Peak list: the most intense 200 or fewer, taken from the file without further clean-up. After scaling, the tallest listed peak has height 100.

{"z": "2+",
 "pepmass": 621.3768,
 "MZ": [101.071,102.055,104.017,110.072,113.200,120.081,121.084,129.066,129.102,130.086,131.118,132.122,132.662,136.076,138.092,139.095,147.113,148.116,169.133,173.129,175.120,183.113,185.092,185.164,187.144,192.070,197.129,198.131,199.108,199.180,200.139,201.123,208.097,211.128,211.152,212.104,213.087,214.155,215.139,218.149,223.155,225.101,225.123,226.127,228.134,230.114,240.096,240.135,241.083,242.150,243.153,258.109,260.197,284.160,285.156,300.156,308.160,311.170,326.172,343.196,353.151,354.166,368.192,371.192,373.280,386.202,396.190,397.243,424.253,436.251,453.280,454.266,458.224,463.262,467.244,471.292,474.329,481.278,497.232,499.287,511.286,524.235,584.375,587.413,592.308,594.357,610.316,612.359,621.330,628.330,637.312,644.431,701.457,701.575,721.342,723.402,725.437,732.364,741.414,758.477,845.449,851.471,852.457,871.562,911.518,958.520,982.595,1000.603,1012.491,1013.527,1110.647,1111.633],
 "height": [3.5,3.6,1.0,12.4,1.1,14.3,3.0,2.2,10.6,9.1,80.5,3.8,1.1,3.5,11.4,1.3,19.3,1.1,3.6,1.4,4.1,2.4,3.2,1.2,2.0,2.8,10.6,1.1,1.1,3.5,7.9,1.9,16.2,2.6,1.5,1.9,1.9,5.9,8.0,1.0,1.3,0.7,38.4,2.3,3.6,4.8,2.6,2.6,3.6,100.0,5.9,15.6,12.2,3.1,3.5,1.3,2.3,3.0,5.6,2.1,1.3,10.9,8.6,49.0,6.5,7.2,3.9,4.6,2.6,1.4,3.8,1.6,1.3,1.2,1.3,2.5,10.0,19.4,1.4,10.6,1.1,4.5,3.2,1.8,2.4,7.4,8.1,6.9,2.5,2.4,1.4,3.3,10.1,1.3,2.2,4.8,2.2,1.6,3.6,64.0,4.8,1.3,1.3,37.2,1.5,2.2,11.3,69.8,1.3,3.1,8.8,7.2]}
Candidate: LQEIGGGLTIIK
Estimated probability: 99%
Modifications: none; Chemical formula: C56H100N14O17; Theoretical neutral mass: 1240.7391 Da; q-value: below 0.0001; From protein: Adenine deaminase (adeC, P39761); Taxon: Bacillus subtilis; Observed mass: 1240.739 Da
Peak labels:
101.071: Imm-Q
102.055: Imm-E
129.102: y1-H2O
130.086: y1-NH3
147.113: y1
148.116: y1 13C
187.144: internal-LT-CO
197.129: internal-LT-H2O
198.131: internal-LT-H2O 13C
214.155: a2
215.139: internal-LT
225.123: b2-NH3
226.127: b2-NH3 13C
228.134: internal-IGG
230.114: internal-QE-CO
240.096: internal-QE-H2O
242.150: b2
243.153: b2 13C
258.109: internal-QE
260.197: y2
285.156: internal-IGGG
300.156: internal-EIG
343.196: a3
354.166: b3-NH3
371.192: b3
373.280: y3
474.329: y4
587.413: y5
644.431: y6
701.457: y7
758.477: y8
871.562: y9
982.595: y10-H2O
1000.603: y10
1110.647: y11-H2O
1111.633: y11-NH3

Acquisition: The sample was prepared from Bacillus subtilis subsp. subtilis str. 168. Experimental condition: strain: 168. Digestion was done with trypsin. Recorded on Q Exactive.